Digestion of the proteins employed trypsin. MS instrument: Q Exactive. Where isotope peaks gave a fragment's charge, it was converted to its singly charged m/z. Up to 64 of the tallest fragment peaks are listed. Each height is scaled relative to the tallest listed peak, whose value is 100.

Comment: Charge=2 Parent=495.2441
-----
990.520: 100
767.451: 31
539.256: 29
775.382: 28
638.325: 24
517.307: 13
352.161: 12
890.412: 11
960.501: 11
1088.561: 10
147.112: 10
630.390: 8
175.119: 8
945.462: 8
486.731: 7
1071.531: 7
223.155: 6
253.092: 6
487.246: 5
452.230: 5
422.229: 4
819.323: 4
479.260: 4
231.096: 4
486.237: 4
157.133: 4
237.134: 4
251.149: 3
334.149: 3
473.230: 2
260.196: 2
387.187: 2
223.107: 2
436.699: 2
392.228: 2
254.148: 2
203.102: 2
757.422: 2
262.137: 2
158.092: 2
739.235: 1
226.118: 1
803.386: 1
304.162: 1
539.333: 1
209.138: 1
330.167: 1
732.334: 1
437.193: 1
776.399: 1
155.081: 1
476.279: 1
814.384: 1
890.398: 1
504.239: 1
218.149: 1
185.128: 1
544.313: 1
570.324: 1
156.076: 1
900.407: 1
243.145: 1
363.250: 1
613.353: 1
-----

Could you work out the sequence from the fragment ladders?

From precursor m/z 495.2441 and charge 2+, the neutral mass comes to 988.474 Da.

For the y series, read from the C-terminus and start from water plus a proton (19.018):
y1 175.119: +156.101 = R
y? 539.256: +364.137 = an unresolved gap
y? 638.325: +99.069 = V
y? 775.382: +137.057 = H
y? 890.412: +115.030 = D
From the end of the y ladder to the whole peptide (MH+): 99.07 = V

What the steps support is VDHV{364.137}R; they leave the rest open.

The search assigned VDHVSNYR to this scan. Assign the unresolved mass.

- SNY: calculated 364.138, observed 364.137
Its calculated mass is 988.473 Da, and the precursor gives 988.474.

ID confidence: high, 99%
Ions assigned: 175.119 [y1] | 539.256 [y4] | 638.325 [y5] | 775.382 [y6] | 890.412 [y7] | 352.161 [b3] | 226.118 [b4^2+] | 158.092 [y1-NH3] | 436.699 [y7-H2O^2+] | 437.193 [y7-NH3^2+] | 334.149 [b3-H2O] | 486.237 [prec-H2O^2+] | 486.731 [prec-NH3^2+]